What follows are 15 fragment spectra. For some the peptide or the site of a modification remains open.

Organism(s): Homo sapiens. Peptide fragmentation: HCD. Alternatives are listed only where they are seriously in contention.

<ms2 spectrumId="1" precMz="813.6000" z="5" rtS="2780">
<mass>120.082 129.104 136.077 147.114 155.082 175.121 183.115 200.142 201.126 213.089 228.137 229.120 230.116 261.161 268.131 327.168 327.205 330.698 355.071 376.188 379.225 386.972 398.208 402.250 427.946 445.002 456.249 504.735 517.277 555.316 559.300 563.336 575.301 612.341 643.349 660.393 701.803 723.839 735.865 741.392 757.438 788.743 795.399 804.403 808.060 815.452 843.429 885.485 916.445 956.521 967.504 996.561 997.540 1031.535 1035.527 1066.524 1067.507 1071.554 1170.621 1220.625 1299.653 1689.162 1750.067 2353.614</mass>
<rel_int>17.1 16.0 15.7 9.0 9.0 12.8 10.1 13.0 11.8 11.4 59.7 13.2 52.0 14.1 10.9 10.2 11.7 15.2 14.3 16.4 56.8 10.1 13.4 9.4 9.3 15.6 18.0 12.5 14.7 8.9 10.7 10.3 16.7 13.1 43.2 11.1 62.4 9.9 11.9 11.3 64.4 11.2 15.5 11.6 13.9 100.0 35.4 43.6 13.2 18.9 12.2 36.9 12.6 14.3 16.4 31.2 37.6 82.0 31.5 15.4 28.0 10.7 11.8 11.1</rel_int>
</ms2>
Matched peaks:
ion	m/z
y1	175.121
y3	402.250
y4	517.277
y8	885.485
y9	956.521
y10	1071.554
y11	1170.621
y12	1299.653
Top hit: C[+57.0215]LKSNHEQEVNTLRC[+57.0215]QLGDRLNVEVDAAPTVDLNR
Conf.: 60%
Alternatives: none close

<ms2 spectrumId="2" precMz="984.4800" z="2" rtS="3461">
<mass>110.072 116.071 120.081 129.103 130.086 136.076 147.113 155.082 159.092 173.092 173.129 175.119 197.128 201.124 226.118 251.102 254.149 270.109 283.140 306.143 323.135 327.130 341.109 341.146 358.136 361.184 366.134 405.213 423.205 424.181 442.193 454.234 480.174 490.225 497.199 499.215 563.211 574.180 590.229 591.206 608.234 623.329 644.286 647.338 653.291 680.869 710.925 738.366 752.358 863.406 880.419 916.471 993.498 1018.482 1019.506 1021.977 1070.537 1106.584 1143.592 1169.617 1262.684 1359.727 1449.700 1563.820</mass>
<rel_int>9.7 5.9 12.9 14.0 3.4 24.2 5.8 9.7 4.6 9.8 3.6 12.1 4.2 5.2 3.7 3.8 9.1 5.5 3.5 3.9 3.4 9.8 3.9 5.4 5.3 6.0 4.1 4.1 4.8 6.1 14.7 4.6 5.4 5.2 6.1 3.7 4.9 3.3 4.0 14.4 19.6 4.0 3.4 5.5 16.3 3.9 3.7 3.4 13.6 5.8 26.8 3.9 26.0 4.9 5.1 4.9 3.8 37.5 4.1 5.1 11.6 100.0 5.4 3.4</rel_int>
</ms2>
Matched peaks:
ion	m/z
immonium Y	136.076
PG internal	155.082
y1	175.119
QP internal	226.118
b2	251.102
PGV internal	254.149
QPG internal	283.140
DNQ internal	358.136
y3	361.184
b3	366.134
b4	480.174
y4	490.225
b5-H2O	590.229
b5-NH3	591.206
b5	608.234
y11-NH3++	623.329
y5	653.291
y6	752.358
y7	880.419
y8	993.498
y9	1106.584
y11	1262.684
y12	1359.727
Top hit: YSDNQPGVLIQVYEGER picked at isotope +1
Conf.: 90%
Alternatives: none close
Formula: C86H131N23O30
Bond coverage: 13 of 16

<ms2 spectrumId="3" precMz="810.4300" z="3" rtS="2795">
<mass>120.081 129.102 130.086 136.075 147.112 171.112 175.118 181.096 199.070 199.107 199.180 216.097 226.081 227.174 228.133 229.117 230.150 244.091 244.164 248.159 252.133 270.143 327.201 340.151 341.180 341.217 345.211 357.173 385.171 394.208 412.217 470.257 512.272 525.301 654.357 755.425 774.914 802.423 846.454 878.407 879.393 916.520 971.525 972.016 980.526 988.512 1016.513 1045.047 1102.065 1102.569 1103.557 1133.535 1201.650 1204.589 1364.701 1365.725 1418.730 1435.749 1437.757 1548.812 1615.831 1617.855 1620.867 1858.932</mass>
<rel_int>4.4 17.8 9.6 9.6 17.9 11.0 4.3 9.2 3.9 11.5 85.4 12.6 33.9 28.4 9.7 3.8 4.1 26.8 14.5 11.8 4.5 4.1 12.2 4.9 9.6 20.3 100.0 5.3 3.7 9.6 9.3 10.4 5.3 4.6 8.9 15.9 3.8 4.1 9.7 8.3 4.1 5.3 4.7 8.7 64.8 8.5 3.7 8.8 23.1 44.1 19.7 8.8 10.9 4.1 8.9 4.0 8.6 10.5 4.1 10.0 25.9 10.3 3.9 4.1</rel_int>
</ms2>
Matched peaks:
ion	m/z
immonium Y	136.075
a2	199.180
b2	227.174
b3	341.217
b4	470.257
Top hit: IINEPTAAAIAYGLDRRGAGERN picked at isotope +1
Conf.: 50%
Alternatives: ILNVDNMKQM[+15.9949]IFRGGLSHALR, probability 10%

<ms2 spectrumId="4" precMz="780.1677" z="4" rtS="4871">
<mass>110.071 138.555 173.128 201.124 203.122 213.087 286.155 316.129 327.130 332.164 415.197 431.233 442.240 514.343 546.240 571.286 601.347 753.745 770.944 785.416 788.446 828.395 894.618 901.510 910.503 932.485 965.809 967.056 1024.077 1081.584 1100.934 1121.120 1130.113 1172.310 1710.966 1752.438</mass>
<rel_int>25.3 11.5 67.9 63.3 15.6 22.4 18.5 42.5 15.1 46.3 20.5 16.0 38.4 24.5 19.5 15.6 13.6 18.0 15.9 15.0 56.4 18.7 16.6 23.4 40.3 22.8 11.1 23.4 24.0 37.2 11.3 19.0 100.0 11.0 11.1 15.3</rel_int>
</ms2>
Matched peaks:
ion	m/z
immonium H	110.071
a2	173.128
b2	201.124
PD internal	213.087
VW internal	286.155
WE internal	316.129
PDGG internal	327.130
b3	332.164
VWE internal	415.197
b4	431.233
y4	442.240
MVWE internal	546.240
y5	571.286
y21+++	753.745
y7	785.416
y14++	788.446
y16-H2O++	901.510
y16++	910.503
y17++	967.056
y19++	1024.077
y20++	1081.584
y21-H2O++	1121.120
y21++	1130.113
Top hit: TVMVWEIPDGGLMLPLREPVVTLEGHTK
Conf.: 90%
Alternatives: none close
Formula: C141H229N35O40S2
Bond coverage: 12 of 27

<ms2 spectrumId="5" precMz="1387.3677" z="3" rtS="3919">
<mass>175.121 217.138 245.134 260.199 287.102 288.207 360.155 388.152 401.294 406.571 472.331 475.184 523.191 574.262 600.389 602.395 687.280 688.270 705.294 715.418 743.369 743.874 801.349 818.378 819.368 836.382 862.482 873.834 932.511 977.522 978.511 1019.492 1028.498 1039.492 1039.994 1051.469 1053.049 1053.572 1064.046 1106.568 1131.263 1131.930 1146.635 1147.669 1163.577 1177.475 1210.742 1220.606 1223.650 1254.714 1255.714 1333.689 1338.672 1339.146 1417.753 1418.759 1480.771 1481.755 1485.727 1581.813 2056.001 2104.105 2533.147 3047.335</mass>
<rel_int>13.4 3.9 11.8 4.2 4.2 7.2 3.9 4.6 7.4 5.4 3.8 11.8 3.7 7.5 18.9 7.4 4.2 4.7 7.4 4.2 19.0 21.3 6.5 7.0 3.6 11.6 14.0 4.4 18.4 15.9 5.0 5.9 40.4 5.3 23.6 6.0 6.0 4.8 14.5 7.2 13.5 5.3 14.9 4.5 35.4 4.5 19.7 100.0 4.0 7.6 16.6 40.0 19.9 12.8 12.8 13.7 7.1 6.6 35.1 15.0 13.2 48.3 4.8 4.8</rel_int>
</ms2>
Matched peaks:
ion	m/z
y1	175.121
NGD internal	287.102
y2	288.207
STNG internal	360.155
TNGD internal	388.152
y3	401.294
y4	472.331
y5	600.389
y6	715.418
y7	862.482
y8	977.522
y19-H2O++	1019.492
y19++	1028.498
y9	1106.568
b11	1146.635
y10	1163.577
y11	1220.606
b23-H2O++	1223.650
y12	1333.689
y13	1480.771
y14	1581.813
y19	2056.001
Top hit: GGTFDISILEIQK[+43.0058]GVFEVKSTNGDTFLGGEDFDQALLR
Conf.: 60%
Alternatives: GGTFDISILEIQKGVFEVK[+43.0058]STNGDTFLGGEDFDQALLR, probability 20%; [+43.0058]-GGTFDISILEIQKGVFEVKSTNGDTFLGGEDFDQALLR, probability 5%
Same sequence; the site is what is uncertain.

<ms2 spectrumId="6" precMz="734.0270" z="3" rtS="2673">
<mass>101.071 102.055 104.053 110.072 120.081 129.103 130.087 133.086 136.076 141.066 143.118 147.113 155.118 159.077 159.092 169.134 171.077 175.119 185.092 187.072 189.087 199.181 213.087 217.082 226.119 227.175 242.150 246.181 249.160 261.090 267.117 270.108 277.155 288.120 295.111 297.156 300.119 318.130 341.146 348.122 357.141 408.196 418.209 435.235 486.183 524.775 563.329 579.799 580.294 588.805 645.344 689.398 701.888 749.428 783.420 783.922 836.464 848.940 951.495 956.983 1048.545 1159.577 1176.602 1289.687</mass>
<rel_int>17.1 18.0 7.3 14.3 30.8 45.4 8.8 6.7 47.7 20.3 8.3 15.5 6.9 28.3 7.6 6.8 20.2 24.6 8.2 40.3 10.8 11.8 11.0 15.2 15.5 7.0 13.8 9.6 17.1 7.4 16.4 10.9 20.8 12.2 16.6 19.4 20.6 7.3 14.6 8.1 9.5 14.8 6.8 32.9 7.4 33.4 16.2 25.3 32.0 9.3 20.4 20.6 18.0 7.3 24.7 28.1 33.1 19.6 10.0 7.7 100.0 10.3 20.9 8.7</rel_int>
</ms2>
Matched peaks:
ion	m/z
immonium Q	101.071
immonium E	102.055
immonium M	104.053
immonium Y	136.076
a2	159.077
TS-H2O internal	171.077
y1	175.119
PD-CO internal	185.092
b2	187.072
TS internal	189.087
LI-CO internal	199.181
PD internal	213.087
SE internal	217.082
QP internal	226.119
LI internal	227.175
IQ internal	242.150
YL-CO internal	249.160
EM internal	261.090
MY-CO internal	267.117
b3-H2O	270.108
YL internal	277.155
b3	288.120
MY internal	295.111
PDS internal	300.119
ETS internal	318.130
QPD internal	341.146
SEM internal	348.122
b4-H2O	357.141
MYL internal	408.196
y3-NH3	418.209
y3	435.235
b5-H2O	486.183
y9++	524.775
y4	563.329
y10-H2O++	579.799
y10-NH3++	580.294
y10++	588.805
y11++	645.344
y12++	701.888
y6	749.428
y13++	783.420
y13++ 13C	783.922
y7	836.464
y14++	848.940
y8	951.495
y16++	956.983
y9	1048.545
y10-NH3	1159.577
y10	1176.602
y11	1289.687
Top hit: GETSEMYLIQPDSSVKPYR
Conf.: 99%
Alternatives: none close
Formula: C96H150N24O33S
Bond coverage: 14 of 18

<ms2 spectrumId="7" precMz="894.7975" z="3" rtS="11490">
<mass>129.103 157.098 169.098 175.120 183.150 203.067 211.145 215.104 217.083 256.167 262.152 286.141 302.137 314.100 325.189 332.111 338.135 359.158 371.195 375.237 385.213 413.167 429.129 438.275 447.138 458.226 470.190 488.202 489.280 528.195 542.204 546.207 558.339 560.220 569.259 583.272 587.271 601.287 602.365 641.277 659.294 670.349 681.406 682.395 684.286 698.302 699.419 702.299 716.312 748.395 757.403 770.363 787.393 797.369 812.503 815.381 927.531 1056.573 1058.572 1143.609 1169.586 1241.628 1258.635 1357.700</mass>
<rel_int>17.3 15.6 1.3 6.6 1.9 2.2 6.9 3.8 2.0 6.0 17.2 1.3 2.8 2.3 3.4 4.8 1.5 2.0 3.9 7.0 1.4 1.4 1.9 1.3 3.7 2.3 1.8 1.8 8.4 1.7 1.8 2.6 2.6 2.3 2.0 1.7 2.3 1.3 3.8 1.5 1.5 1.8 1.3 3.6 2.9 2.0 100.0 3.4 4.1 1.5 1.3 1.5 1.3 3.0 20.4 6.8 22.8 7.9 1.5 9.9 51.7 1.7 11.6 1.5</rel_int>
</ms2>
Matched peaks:
ion	m/z
GV-CO internal	129.103
GV internal	157.098
y1	175.120
LP-CO internal	183.150
DS internal	203.067
LP internal	211.145
VD internal	215.104
SE internal	217.083
GVV internal	256.167
y2	262.152
VDS internal	302.137
DSE-H2O internal	314.100
PLN internal	325.189
DSE internal	332.111
GVVD internal	371.195
y3	375.237
LPLN internal	438.275
DSED internal	447.138
y4	489.280
y5	602.365
y12-H2O++	670.349
y6-H2O	681.406
y6-NH3	682.395
y6	699.419
y14-H2O++	748.395
y14++	757.403
y7	812.503
y8	927.531
y9	1056.573
y10	1143.609
y11	1258.635
y12	1357.700
Top hit: [+42.0106]-IPEYLNFIHGVVDSEDLPLNISR
Conf.: 90%
Alternatives: none close
Formula: C122H188N30O38
Bond coverage: 13 of 22

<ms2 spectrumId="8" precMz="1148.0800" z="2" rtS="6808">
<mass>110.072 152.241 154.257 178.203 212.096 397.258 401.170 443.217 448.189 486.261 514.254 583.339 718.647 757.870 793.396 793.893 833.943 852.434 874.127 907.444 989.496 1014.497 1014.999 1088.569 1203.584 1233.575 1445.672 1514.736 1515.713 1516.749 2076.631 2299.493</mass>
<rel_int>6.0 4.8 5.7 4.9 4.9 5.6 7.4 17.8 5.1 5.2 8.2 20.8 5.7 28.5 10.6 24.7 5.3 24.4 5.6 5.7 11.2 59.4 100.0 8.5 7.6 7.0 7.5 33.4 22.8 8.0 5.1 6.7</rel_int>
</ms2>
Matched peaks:
ion	m/z
immonium H	110.072
y3	397.258
VDID internal	443.217
y4	583.339
y13++	757.870
y14++	793.396
y7	852.434
y16++	907.444
y8	989.496
y18++	1014.497
y18++ 13C	1014.999
y9	1088.569
y10	1203.584
y13	1514.736
Top hit: [+42.0106]-PKVDIDAPDVDVHGPDWHLK
Conf.: 99%
Alternatives: none close
Formula: C104H155N27O32
Bond coverage: 10 of 19

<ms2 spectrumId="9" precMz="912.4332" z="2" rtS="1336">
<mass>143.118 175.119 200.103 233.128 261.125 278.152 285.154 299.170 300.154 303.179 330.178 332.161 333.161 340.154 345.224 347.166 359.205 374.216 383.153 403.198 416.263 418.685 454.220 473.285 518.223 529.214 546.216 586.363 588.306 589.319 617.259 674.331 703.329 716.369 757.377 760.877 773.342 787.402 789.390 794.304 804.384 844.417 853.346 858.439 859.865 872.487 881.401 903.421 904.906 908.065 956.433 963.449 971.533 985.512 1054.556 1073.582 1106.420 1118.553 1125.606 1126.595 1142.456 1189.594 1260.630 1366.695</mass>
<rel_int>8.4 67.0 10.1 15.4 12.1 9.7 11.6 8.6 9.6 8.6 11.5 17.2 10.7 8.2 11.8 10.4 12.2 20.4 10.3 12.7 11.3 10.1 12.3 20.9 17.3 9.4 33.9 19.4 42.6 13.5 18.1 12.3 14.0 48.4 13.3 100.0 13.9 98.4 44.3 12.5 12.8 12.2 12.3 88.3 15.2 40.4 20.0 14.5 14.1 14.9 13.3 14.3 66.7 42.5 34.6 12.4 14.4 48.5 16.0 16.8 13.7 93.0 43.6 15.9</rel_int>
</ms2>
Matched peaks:
ion	m/z
y1	175.119
AQ internal	200.103
PY-CO internal	233.128
PY internal	261.125
VAQ internal	299.170
y2	303.179
PYA internal	332.161
y3	374.216
b4-H2O	383.153
PYAA internal	403.198
y4	473.285
b5-H2O	546.216
y5	588.306
b6-H2O	617.259
y6	716.369
y14++	760.877
y7	787.402
y15++	804.384
b8	853.346
y8	858.439
p-H2O++	903.421
y9	971.533
y10-CH4SO	1054.556
y10	1118.553
y11	1189.594
y12	1260.630
Top hit: ESSPYAAM[+15.9949]LAAQDVAQR
Conf.: 99%
Alternatives: none close
Formula: C76H122N22O28S
Bond coverage: 14 of 16

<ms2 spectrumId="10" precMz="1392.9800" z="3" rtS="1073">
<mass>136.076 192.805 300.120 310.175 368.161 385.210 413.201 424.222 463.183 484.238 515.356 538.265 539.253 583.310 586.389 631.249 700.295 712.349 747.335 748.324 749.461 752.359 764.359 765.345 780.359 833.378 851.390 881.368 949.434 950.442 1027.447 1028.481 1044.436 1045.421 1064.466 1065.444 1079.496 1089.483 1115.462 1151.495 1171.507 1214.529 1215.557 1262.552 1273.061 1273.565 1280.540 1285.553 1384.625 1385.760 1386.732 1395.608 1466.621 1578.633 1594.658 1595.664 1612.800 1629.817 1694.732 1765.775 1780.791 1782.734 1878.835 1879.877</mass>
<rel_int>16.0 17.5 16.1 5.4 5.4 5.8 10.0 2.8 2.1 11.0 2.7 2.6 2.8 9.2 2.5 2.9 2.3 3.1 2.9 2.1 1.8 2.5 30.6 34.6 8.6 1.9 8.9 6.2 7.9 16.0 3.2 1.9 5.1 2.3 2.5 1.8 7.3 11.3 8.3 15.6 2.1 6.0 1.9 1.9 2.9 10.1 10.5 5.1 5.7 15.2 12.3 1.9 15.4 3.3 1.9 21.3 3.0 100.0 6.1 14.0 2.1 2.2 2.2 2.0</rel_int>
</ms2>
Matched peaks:
ion	m/z
immonium Y	136.076
PSD internal	300.120
y2	310.175
GFY internal	368.161
PSDI internal	413.201
y3	424.222
YPSD internal	463.183
PSDIA internal	484.238
y4	538.265
PSDIAV internal	583.310
y6-NH3	747.335
y6	764.359
y8	949.434
y9	1064.466
y19++	1089.483
y10	1151.495
y22++	1273.061
y11	1280.540
y12	1466.621
y13-NH3	1578.633
y13	1595.664
y14	1694.732
y15	1765.775
y16	1878.835
Top hit: EMTKNQVSLTC[+57.0215]LVKGFYPSDIAVEWESN[+0.9840]GQPENNYK
Conf.: 85%
Alternatives: none close
Formula: C183H278N46O62S2
Bond coverage: 15 of 35

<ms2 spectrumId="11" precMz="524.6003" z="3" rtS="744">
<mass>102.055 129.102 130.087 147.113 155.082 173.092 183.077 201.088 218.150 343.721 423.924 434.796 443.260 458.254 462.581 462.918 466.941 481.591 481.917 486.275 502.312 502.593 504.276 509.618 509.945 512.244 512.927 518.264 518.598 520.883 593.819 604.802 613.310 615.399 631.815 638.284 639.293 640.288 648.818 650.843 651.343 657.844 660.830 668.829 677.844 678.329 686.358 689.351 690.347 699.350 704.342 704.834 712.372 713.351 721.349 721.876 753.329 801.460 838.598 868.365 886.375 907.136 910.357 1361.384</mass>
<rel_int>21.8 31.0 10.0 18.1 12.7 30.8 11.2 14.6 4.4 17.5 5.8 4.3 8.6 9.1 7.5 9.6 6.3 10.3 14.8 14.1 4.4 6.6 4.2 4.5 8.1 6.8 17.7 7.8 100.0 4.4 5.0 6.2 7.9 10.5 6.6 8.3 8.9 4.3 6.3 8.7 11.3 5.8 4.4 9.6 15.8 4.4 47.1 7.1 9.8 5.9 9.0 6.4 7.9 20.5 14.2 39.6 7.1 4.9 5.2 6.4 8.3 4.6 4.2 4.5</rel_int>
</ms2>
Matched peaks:
ion	m/z
a1	102.055
y1-H2O	129.102
y1-NH3	130.087
y1	147.113
a2	173.092
b2-H2O	183.077
b2	201.088
y2	218.150
y6++	343.721
y8++	458.254
y13+++	481.591
y4	502.312
p-H2O+++	518.598
y10++	593.819
b11-H2O++	604.802
y5	615.399
b6-H2O	639.293
y11++	650.843
y11++ 13C	651.343
b12-H2O++	668.829
y12-NH3++	677.844
y12++	686.358
b13-H2O++	704.342
b13-NH3++	704.834
b13++	713.351
y13++	721.876
b7-H2O	753.329
y7	801.460
b8-H2O	868.365
b8	886.375
Top hit: EAANRN[+0.9840]NDALRQAK
Conf.: 85%
Alternatives: EAANRNN[+0.9840]DALRQAK, probability 10%
Same sequence; the site is what is uncertain.
Formula: C62H106N24O24
Bond coverage: 11 of 13

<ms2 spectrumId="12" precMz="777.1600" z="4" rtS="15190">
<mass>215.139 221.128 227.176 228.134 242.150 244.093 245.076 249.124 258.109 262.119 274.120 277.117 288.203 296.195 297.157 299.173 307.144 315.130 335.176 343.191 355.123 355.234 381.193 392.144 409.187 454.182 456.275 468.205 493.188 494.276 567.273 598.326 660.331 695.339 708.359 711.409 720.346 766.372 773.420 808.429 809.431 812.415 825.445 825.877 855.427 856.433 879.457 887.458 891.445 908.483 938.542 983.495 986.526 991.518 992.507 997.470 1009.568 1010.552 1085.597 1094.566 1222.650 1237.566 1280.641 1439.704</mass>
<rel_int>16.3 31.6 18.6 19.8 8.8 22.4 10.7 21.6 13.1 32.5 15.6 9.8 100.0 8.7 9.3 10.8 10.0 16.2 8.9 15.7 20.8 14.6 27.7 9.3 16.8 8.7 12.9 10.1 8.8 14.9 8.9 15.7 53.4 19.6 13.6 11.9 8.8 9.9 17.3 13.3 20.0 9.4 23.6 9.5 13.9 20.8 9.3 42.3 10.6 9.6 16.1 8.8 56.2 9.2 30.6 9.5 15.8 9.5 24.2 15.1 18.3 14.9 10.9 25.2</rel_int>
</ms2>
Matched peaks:
ion	m/z
b2	227.176
NL internal	228.134
IQ internal	242.150
EN internal	244.093
ED internal	245.076
QE internal	258.109
y2	288.203
NLA internal	299.173
b3	355.234
IGC[+57.0215]H internal	468.205
b5	598.326
y6	660.331
b6	711.409
y13++	720.346
y7	773.420
b7-NH3	808.429
b7-NH3 13C	809.431
y15++	812.415
b7	825.445
y8	887.458
y17++	891.445
b8	938.542
y9	986.526
b9	1009.568
y10	1085.597
y11	1222.650
y13	1439.704
Top hit: IIQENLNLALNSASAIGC[+57.0215]HVVNIGAEDLR picked at isotope +1
Conf.: 85%
Alternatives: none close
Formula: C132H222N40O44S
Bond coverage: 17 of 28

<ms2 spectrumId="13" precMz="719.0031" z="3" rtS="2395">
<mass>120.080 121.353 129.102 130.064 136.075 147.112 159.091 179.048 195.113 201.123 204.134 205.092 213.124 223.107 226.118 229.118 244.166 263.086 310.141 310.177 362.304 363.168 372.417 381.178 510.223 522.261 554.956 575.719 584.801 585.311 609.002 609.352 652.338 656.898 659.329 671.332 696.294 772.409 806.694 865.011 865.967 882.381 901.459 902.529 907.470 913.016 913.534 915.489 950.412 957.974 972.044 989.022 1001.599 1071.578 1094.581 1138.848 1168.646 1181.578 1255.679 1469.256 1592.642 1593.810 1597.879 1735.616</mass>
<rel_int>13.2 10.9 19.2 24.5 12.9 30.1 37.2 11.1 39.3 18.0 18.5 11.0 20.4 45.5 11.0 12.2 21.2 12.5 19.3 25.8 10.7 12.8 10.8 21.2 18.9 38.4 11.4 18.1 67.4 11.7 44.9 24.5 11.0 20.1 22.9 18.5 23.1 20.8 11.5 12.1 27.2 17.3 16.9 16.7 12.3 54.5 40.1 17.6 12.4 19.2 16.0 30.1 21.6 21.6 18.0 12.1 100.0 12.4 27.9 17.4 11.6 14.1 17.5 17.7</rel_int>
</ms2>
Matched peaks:
ion	m/z
y1-H2O	129.102
immonium Y	136.075
y1	147.112
immonium W	159.091
a2	213.124
b2-H2O	223.107
b3-H2O	310.141
y2	310.177
b4-H2O	381.178
b5-H2O	510.223
y4	522.261
y10++	584.801
y5	659.329
b7-H2O	696.294
y6	772.409
b8-H2O	882.381
y7	901.459
Top hit: [+42.0106]-TPSAEADWSPGLELHPDYK
Conf.: 90%
Alternatives: none close
Formula: C97H139N23O33
Bond coverage: 7 of 18

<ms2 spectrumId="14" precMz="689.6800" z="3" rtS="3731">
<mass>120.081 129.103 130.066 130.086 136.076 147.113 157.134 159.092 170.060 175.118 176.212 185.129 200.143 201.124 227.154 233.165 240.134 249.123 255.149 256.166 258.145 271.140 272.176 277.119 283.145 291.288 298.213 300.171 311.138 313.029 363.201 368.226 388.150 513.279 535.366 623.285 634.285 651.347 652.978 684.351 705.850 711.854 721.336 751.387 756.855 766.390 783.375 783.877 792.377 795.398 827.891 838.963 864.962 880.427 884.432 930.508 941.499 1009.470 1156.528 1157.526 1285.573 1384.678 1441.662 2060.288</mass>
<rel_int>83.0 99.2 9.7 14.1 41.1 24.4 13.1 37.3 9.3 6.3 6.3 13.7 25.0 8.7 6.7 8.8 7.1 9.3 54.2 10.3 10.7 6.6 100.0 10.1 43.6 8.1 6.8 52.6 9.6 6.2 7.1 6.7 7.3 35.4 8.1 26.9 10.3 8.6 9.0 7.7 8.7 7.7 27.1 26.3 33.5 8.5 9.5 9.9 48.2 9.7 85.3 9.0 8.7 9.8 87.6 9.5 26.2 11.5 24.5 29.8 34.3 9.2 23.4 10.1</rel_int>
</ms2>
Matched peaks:
ion	m/z
immonium F	120.081
immonium W	159.092
a2	272.176
b2	300.171
y11-H2O++	634.285
y13++	721.336
y7	751.387
y14++	756.855
y15-H2O++	783.375
y15-H2O++ 13C	783.877
y15++	792.377
y16++	827.891
y8	880.427
y17++	884.432
y9	1009.470
y10	1156.528
y10 13C	1157.526
y11	1285.573
y13	1441.662
Top hit: WLLAAAGVEFEEKFIGSAE
Conf.: 90%
Alternatives: none close
Formula: C97H143N21O29
Bond coverage: 10 of 18

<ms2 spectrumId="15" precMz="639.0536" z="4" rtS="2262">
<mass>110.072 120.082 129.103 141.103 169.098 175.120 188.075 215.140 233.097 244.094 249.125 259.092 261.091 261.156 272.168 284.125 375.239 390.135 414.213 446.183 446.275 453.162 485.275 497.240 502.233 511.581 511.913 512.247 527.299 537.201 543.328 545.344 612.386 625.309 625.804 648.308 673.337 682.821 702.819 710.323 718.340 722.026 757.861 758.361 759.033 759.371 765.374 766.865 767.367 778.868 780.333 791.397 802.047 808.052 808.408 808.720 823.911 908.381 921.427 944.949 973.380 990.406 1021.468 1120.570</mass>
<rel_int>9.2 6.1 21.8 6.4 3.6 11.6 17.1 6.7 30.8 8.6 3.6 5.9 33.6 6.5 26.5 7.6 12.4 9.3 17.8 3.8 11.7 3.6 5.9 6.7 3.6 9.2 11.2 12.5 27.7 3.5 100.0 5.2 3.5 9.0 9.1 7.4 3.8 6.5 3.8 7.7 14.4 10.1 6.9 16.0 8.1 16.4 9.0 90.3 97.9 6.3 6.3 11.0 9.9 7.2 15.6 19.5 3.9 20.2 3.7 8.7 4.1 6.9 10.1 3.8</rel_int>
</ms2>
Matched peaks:
ion	m/z
immonium F	120.082
a2	233.097
b2	261.091
PAD internal	284.125
b3	390.135
b7-NH3++	446.183
KDQL internal	485.275
b8-H2O++	502.233
y13+++	511.581
y13+++ 13C	511.913
y13+++ 13C2	512.247
b4	537.201
y10++	625.309
y11++	682.821
y12++	718.340
y18+++	722.026
y13-H2O++	757.861
y13-NH3++	758.361
y13++	766.865
y13++ 13C	767.367
b6	780.333
y20+++	808.052
b7	908.381
y16++	944.949
b8	1021.468
y9	1120.570
Top hit: MEEFKDQLPADEC[+57.0215]NKLKEEIS
Conf.: 99%
Alternatives: none close
Formula: C108H173N27O40S2
Bond coverage: 12 of 20